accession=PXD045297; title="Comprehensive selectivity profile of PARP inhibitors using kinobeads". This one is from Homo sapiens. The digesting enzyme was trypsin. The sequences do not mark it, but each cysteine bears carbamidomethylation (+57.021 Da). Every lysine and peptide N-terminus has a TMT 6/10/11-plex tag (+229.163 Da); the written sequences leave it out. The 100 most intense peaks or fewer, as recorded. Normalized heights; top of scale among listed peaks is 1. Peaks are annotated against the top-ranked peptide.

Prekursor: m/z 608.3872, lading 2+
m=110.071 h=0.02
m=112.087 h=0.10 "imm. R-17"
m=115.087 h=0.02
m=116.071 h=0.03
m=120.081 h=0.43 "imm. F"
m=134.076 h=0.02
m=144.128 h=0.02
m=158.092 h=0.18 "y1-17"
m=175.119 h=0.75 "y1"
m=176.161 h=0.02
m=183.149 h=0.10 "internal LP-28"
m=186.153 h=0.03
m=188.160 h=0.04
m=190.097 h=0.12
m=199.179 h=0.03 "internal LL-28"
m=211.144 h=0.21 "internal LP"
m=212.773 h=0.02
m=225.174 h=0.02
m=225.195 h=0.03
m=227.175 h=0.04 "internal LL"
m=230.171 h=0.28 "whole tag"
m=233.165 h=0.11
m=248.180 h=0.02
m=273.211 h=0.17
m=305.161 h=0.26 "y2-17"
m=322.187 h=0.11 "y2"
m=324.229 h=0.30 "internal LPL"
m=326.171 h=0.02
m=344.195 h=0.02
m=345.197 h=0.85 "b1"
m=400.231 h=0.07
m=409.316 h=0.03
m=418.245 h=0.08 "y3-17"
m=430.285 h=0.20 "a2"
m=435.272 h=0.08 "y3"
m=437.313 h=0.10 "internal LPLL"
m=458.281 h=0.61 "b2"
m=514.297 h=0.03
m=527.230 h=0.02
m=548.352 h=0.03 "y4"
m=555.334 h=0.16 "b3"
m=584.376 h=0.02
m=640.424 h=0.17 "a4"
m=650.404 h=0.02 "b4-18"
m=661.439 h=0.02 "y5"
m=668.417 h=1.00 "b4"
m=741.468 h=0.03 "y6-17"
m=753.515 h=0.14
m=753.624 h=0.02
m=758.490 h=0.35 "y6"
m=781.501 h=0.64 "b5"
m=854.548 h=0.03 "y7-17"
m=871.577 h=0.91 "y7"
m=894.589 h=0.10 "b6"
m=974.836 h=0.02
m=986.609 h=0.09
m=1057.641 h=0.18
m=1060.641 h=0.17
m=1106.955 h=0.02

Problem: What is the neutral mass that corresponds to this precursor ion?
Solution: Mass (neutral) 1214.760 Da, computed as (m/z − 1.00728) × 2.

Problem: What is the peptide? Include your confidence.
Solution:
- DLPLLLFR: 99%

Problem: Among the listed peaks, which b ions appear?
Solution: b1, b2, b3, b4, b5 and b6.

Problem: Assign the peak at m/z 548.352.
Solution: m/z 548.352 represents y4, namely the last 4 residues (LLFR), charge 1+.

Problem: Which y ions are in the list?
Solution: y1, y2, y3, y4, y5, y6 and y7.